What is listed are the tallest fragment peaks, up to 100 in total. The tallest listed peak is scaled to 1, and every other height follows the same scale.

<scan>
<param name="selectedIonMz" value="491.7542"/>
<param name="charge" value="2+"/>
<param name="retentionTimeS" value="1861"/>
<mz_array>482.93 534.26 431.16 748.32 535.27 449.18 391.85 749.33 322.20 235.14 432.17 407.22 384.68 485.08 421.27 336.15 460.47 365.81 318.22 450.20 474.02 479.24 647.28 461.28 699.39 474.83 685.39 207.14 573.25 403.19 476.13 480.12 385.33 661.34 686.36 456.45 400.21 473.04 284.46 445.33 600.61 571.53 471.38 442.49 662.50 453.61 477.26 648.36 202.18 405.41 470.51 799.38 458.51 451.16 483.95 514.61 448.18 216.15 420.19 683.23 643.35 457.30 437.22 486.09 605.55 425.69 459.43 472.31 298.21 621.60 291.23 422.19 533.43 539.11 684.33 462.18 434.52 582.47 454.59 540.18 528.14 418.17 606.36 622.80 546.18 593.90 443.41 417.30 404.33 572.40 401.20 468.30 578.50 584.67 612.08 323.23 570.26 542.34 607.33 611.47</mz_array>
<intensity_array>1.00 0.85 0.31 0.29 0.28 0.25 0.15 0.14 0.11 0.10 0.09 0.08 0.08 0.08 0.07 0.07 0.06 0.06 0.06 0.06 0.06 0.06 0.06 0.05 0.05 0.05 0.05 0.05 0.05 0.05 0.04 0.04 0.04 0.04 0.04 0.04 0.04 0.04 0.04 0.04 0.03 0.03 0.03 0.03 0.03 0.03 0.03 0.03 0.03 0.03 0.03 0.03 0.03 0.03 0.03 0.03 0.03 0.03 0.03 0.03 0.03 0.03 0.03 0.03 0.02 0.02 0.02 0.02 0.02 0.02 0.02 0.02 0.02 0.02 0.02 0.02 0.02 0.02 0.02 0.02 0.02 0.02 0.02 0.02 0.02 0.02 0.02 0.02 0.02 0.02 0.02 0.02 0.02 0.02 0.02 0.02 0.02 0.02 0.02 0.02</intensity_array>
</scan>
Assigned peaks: 322.20 y_2 +FR; 437.22 y_3 +N(+0.98); 534.26 y_4 +P; 748.32 y_6 +TI; 235.14 b_2 +YA; 336.15 b_3 +T; 449.18 b_4 +I; 661.34 b_6 +PN(+0.98); 420.19 y_3-NH3; 318.22 b_3-H2O; 431.16 b_4-H2O; 643.35 b_6-H2O; 207.14 a_2; 482.93 prec-H2O^2+; 432.17 b_4-H2O M+1; 450.20 b_4 M+1; 535.27 y_4 M+1; 749.33 y_6 M+1
Ranking:
#1 YATIPN(+0.98)FR [0.98]
Monoisotopic mass: 981.4920 Da; Precursor error: +1.9 ppm; Intensity explained: 57%; Bonds covered: 5 of 7; Protein match: Carboxypeptidase A6 (CPA6, Q8N4T0); Residues: 338-345; Taxon: Homo sapiens; Residues the ladder does not order: Y1-A2, F7-R8

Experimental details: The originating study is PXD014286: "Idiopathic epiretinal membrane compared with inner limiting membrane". The specimen is from Homo sapiens. The sample: material: epiretinal membrane; clinical group: idiopathic epiretinal membrane. Protease used: trypsin. The peptide ions were fragmented by CID; the mass spectrometer was Orbitrap Fusion. Fragment tolerance: 0.5 m/z.